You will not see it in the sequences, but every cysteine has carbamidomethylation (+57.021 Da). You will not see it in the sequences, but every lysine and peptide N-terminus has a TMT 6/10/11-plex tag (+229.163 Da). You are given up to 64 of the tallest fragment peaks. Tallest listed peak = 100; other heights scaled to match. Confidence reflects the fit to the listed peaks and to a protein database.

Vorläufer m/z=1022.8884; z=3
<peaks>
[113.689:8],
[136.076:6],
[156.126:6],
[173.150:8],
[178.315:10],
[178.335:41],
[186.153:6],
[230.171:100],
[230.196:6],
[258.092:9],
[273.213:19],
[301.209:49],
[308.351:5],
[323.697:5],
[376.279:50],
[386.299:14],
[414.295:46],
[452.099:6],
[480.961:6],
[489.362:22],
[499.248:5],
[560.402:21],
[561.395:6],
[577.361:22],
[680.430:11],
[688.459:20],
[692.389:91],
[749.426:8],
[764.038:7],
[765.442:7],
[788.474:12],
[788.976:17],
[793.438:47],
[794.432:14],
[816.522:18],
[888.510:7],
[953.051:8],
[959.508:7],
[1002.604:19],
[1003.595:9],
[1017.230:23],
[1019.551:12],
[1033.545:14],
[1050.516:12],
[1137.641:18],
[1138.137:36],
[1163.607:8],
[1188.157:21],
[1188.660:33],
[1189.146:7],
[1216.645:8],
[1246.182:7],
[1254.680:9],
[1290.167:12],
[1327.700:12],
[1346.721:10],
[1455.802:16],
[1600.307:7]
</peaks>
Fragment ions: 376.28 -> y1 | 489.36 -> y2 | 560.40 -> y3 | 688.46 -> y4 | 816.52 -> y5 | 1002.60 -> y6 | 680.43 -> y7^2+ | 788.47 -> y9^2+ | 888.51 -> y11^2+ | 1137.64 -> y15^2+ | 1188.16 -> y16^2+ | 301.21 -> b1 | 414.30 -> b2 | 577.36 -> b3 | 692.39 -> b4 | 793.44 -> b5 | 1050.52 -> b7 | 1163.61 -> b8 | 273.21 -> a1 | 386.30 -> a2 | 765.44 -> a5 | 1017.23 -> p-NH3^3+ | 258.09 -> PC internal | 136.08 -> immonium Y | 230.17 -> whole tag | 788.98 -> y9^2+ isotope | 1138.14 -> y15^2+ isotope | 1188.66 -> y16^2+ isotope
Match: AIYDTPCIQAESEKWQQALK [secure, 99%]
PTMs: only the fixed ones
Formula: C129[13C]12H223N30[15N]3O40S
Theoretical neutral mass: 3065.6464 Da
Precursor error: -1.0 ppm
Intensity explained: 73%
Bond coverage: 16 of 19
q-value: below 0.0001
From protein: 26S proteasome non-ATPase regulatory subunit 12 (PSMD12, O00232)
Position in protein: 249-268
Precursor neutral mass: 3065.643 Da
Order not fixed by the main ion series: P6-C7, A10-E11, S12-E13

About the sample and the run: The material is from Homo sapiens. Conditions of this sample: material: cultured cells. Digestion protease: trypsin. Spectra were acquired by HCD fragmentation; the instrument was Orbitrap Fusion Lumos.